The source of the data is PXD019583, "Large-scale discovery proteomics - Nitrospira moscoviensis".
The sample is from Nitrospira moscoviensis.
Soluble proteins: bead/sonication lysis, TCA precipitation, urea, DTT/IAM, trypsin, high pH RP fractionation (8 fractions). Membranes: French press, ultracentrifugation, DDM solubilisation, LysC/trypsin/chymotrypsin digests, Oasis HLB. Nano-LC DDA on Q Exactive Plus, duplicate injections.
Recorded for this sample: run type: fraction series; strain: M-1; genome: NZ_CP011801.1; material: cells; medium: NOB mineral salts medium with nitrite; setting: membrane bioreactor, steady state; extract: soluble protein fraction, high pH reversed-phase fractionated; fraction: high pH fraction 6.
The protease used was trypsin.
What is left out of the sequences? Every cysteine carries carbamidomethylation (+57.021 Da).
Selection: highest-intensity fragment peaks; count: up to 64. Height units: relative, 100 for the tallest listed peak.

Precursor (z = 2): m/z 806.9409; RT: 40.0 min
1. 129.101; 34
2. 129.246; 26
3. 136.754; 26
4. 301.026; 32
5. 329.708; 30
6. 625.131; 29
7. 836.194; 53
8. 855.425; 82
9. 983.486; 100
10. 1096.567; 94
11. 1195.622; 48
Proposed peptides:
#1 KAAFVLGAGPQTPAER: strong
Explained intensity: 59%; Cleavages seen: 4 of 15; Neutral mass: 1611.867 Da
Labelled peaks: y10 (983.486) | y11 (1096.567) | y8 (855.425) | y12 (1195.622)